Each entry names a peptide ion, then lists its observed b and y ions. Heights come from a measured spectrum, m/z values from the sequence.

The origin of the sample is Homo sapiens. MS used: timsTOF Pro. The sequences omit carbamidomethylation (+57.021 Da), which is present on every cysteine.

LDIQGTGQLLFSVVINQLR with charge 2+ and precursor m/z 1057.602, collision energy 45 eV
| 470.2609 | 88 | [b4];
| 527.2824 | 90 | [b5];
| 530.3045 | 10 | [y4];
| 643.3886 | 93 | [y5];
| 685.3516 | 100 | [b7];
| 742.4570 | 83 | [y6];
| 813.4101 | 66 | [b8];
| 926.4942 | 79 | [b9];
| 928.5574 | 98 | [y8];
| 1039.5782 | 73 | [b10];
| 1075.6259 | 80 | [y9];
| 1186.6466 | 17 | [b11];
| 1188.7100 | 44 | [y10];
| 1301.7939 | 67 | [y11];
| 1486.8740 | 43 | [y13]

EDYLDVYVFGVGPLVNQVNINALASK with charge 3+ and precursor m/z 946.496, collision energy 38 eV
| 408.1401 | 26 | [b3];
| 521.2242 | 54 | [b4];
| 529.3036 | 38 | [y10^2];
| 603.3461 | 50 | [y6];
| 636.2512 | 45 | [b5];
| 716.4301 | 50 | [y7];
| 735.3196 | 100 | [b6];
| 740.9277 | 50 | [y14^2];
| 769.4385 | 63 | [y15^2];
| 818.9727 | 85 | [y16^2];
| 830.4730 | 84 | [y8];
| 847.4834 | 52 | [y17^2];
| 898.3829 | 61 | [b7];
| 921.0176 | 43 | [y18^2];
| 929.5414 | 43 | [y9];
| 970.5518 | 61 | [y19^2];
| 997.4513 | 57 | [b8];
| 1052.0835 | 64 | [y20^2];
| 1057.6000 | 39 | [y10];
| 1171.6429 | 34 | [y11];
| 1270.7114 | 57 | [y12];
| 1480.8481 | 16 | [y14]

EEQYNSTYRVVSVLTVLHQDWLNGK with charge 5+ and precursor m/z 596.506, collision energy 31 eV
| 204.1343 | 92 | [y2];
| 318.1772 | 55 | [y3];
| 499.2462 | 98 | [y8^2];
| 586.2543 | 69 | [b9^2];
| 655.8462 | 90 | [y11^2];
| 712.3882 | 100 | [y12^2];
| 732.3675 | 90 | [y6];
| 860.4261 | 54 | [y7];
| 997.4850 | 32 | [y8];
| 1110.5691 | 54 | [y9]